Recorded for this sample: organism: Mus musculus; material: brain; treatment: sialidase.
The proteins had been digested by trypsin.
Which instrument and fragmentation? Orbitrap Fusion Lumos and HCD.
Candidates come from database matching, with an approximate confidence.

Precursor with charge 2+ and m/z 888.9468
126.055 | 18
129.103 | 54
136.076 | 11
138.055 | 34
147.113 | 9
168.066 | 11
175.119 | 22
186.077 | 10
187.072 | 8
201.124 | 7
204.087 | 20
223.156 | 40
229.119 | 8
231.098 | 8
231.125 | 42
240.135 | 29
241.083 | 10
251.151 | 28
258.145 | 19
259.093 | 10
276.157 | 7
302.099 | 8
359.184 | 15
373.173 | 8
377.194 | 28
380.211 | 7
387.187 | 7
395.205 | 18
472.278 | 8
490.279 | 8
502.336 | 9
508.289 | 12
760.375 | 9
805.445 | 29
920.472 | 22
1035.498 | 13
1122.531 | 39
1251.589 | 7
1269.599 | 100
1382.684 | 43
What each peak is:
175.119,y1 +R
502.336,y4 +LTI
805.445,y7 +SSE
920.472,y8 +D
1035.498,y9 +D
1122.531,y10 +S
1269.599,y11 +F
1382.684,y12 +I
760.375,y13++ +H
258.145,b2 +EK
395.205,b3 +H
508.289,b4 +I
1251.589,y11-H2O
240.135,b2-H2O
377.194,b3-H2O
490.279,b4-H2O
223.156,internal-HI-CO
251.151,internal-HI
Leading candidate: EKHIFSDDSSELTIR (0.99)
Mods: none
Chemical formula: C76H121N21O28
Monoisotopic mass: 1775.8690 Da
Precursor mass error: +5.7 ppm
Matched intensity: 60%
Cleavages seen: 9 of 14
Protein: Neural cell adhesion molecule 1 (Ncam1, P13595)
Protein positions: 262-276
Taxon: Mus musculus
Neutral mass: 1775.879 Da
Specificity: one end was not made by the enzyme